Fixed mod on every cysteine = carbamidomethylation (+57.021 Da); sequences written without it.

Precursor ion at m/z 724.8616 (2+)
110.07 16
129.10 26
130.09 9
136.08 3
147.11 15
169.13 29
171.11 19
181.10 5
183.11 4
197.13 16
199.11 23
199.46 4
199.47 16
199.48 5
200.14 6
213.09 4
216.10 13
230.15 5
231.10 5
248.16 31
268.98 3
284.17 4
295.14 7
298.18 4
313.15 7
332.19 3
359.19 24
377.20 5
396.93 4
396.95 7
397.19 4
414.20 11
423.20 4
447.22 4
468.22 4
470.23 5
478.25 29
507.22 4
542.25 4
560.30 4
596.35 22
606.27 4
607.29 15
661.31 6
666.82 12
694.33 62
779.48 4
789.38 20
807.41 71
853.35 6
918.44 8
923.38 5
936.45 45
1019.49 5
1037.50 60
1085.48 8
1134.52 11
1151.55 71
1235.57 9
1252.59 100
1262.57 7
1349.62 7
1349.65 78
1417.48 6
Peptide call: VPTNTELSETETK (prob. 0.99)
PTMs: none; Theoretical neutral mass: 1447.7042 Da; Intensity explained: 80%; Cleavages seen: 12 of 12; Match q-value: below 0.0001; From protein: Uncharacterized protein (FUT82_15435, A0A0B7GUU1); Position in protein: 584-596; Order taken from the database: none
Peak assignments:
- y1-H2O, 129.10
- y1-NH3, 130.09
- y1, 147.11
- a2, 169.13
- int. PT-CO, 171.11
- int. PT-H2O, 181.10
- b2, 197.13
- int. PT, 199.11
- int. TE-H2O, 213.09
- int. TN, 216.10
- y2-H2O, 230.15
- int. TE, 231.10
- y2, 248.16
- int. PTN-H2O, 295.14
- b3, 298.18
- int. PTN, 313.15
- y3-H2O, 359.19
- y3, 377.20
- int. PTNT, 414.20
- y4, 478.25
- y5, 607.29
- y12-NH3++, 666.82
- y6, 694.33
- y7, 807.41
- y8-H2O, 918.44
- y8, 936.45
- y9-H2O, 1019.49
- y9, 1037.50
- y10-NH3, 1134.52
- y10, 1151.55
- y11-NH3, 1235.57
- y11, 1252.59
- y12, 1349.65

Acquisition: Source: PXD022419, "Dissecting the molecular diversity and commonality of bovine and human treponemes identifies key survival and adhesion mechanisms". Comparative genomics of bovine digital dermatitis treponemes, human treponemes and a bovine gastrointestinal treponeme, supported by shotgun proteomics of the sequenced strains grown in routine culture. Proteomes were used to confirm expression of genes unique to bovine strains, such as the phosphate utilisation cluster and the mannuronic acid sugar pathway. Conditions of this sample: organism: Treponema phagedenis; material: cell pellet. Cleavage enzyme: trypsin. The instrument was Q Exactive.